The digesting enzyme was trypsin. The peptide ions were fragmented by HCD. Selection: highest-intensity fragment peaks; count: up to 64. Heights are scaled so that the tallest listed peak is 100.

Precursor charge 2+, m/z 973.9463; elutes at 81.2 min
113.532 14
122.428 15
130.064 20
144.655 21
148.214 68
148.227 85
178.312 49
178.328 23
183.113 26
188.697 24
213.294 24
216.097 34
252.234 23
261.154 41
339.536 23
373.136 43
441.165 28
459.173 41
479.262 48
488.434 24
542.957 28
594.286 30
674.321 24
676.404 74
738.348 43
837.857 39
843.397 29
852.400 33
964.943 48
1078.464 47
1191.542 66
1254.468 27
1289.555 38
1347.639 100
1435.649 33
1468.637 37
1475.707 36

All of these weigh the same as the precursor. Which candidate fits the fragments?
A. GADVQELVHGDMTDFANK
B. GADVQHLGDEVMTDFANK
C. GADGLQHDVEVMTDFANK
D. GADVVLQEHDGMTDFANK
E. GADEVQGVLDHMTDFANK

GADEVQGVLDHMTDFANK, option E. Matching the b and y ions to the spectrum gives 7 for A, 5 for B, 5 for C, 5 for D and 12 for E.

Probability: 99%
Peaks accounted for: y12+ at 1347.639; y10+ at 1191.542; y4+ at 479.262; precursor-H2O++ at 964.943; y9+ at 1078.464; b4+ at 373.136; y13++ at 738.348; y2+ at 261.154; b14+ at 1468.637; y13+ at 1475.707; a3+ at 216.097; y15++ at 852.400; y5+ at 594.286; y15-H2O++ at 843.397; y12++ at 674.321